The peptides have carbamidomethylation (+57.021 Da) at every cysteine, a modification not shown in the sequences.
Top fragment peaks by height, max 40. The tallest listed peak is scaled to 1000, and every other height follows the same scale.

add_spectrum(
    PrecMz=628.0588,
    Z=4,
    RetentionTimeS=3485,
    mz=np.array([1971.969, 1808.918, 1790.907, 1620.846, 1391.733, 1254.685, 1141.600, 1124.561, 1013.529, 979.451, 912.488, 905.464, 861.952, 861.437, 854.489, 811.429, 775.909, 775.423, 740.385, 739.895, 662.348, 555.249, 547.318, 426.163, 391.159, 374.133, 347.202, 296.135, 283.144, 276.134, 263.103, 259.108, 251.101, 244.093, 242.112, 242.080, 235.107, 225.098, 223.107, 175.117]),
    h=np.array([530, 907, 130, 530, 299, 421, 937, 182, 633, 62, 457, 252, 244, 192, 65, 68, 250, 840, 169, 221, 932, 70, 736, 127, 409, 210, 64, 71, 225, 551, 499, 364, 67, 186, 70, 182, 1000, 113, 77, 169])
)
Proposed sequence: FQDFYSTAASHIQTHIDSLATR - secure, 99%
Modifications: none
Molecular formula: C111H165N31O36
Mass error: +1.1 ppm
Matched intensity: 88%
Cleavages seen: 17 of 21
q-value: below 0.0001
Source protein: VPS9 domain-containing protein (SMACR_02200, A0A8S8ZMQ9)
Species: Sordaria macrospora
Precursor neutral mass: 2508.206 Da
Residues the ladder does not order: F1-Q2, S18-L19, A20-T21
Annotation: 175.117 is y1, 223.107 is int(YS-CO), 225.098 is int(SH), 235.107 is int(DF-CO), 244.093 is int(QD), 251.101 is int(YS), 259.108 is b2-NH3, 263.103 is int(DF), 276.134 is b2, 296.135 is int(ASH), 347.202 is y3, 374.133 is b3-NH3, 391.159 is b3, 426.163 is int(DFY), 547.318 is y5, 662.348 is y6, 739.895 is y13²⁺, 775.423 is y7, 861.437 is y16²⁺, 912.488 is y8, 1013.529 is y9, 1124.561 is y10-NH3, 1141.600 is y10, 1254.685 is y11, 1391.733 is y12, 1620.846 is y15, 1790.907 is y17-H2O, 1808.918 is y17, 1971.969 is y18

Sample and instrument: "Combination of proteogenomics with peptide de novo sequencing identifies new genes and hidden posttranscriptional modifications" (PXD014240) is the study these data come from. Source organism: Sordaria macrospora. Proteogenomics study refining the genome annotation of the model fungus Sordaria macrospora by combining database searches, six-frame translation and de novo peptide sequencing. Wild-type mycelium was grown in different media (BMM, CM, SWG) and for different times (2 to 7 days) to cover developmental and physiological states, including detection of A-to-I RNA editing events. The protease used was trypsin.